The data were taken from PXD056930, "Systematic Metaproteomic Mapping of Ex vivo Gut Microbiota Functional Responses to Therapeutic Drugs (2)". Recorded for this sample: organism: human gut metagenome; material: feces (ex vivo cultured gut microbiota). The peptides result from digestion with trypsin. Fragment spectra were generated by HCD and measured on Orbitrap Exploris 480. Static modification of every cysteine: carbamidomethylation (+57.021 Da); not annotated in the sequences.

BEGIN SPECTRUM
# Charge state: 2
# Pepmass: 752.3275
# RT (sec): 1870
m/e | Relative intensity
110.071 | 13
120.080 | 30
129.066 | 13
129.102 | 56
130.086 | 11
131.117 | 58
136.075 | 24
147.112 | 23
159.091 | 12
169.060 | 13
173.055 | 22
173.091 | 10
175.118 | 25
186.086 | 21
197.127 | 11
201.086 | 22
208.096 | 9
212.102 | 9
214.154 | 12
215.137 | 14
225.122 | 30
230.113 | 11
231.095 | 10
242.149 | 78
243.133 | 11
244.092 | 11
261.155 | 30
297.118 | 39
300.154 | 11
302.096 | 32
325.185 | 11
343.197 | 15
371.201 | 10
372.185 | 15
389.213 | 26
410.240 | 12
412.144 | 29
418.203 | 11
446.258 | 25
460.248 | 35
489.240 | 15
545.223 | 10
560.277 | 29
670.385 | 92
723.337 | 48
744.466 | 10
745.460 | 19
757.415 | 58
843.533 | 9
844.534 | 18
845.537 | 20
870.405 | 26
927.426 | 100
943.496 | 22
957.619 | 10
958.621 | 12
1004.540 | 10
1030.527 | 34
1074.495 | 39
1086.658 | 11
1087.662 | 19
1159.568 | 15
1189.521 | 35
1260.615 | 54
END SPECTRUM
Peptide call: EGQDFGFYAANER, 0.99
Molecular formula: C66H90N18O23 | Theoretical neutral mass: 1502.6426 Da | Mass error: -1.4 ppm | Bonds covered: 9 of 12 | Stretches of unproven order: E1-Q3, N11-E12
Peak labels: imm. F 120.080, imm. Y 136.075, b(2)-H2O 169.060, y(1) 175.118, b(3)-H2O 297.118, b(4)-H2O 412.144, y(3) 418.203, y(4) 489.240, y(5) 560.277, y(6) 723.337, y(7) 870.405, y(8) 927.426, y(9) 1074.495, y(10) 1189.521
Probably mixed in: IQTESWSPLAQGGK, charge 2, m/z 751.39; its peaks: y(1) 147.112, b(2) 242.149, y(3) 261.155, b(3) 343.197, y(4) 389.213, y(5) 460.248, y(7) 670.385, y(8) 757.415, y(9) 943.496, y(10) 1030.527, y(11) 1159.568, y(12) 1260.615